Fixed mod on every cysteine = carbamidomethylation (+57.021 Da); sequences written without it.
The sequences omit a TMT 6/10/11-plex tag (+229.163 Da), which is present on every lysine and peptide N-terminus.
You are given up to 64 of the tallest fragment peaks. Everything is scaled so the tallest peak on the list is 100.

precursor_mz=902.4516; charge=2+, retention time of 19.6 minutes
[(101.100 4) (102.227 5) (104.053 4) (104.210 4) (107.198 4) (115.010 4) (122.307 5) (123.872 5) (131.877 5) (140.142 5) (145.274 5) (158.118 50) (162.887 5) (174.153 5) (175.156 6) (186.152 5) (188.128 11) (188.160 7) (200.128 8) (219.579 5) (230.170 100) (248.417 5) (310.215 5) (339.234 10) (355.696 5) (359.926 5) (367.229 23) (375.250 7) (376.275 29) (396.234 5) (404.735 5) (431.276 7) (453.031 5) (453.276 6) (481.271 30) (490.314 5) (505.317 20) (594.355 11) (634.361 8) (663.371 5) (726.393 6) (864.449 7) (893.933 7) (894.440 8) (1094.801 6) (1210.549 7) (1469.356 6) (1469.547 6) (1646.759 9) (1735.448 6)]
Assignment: HNLCGETEEEK - 99%
Modified residues: only the fixed ones | Molecular formula: C69[13C]8H124N18[15N]2O27S | Calculated mass: 1802.8875 Da | Backbone bonds with an ion: 7 of 10 | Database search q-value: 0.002 | Order not shown by the fragments: C4-E6, T7-E8
What each peak is:
tag ion: 230.170
a1: 339.234
b1: 367.229
y1: 376.275
a2: 453.276
b2: 481.271
y2: 505.317
b3: 594.355
y3: 634.361
y5: 864.449
p-NH3(2+): 893.933
p-NH3(2+) isotope: 894.440
y8: 1210.549

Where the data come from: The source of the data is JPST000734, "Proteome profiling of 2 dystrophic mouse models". The sample analysed here came from Mus musculus. The sample: strain: C57BL/6 background; material: tibialis anterior muscle; health: mixed: healthy and Duchenne muscular dystrophy models; multiplexed genotypes: wild type, mdx, mdx52 (3 mice each); fraction: IEF fraction 57. Cleaved with trypsin. Instrument: Q Exactive, HCD.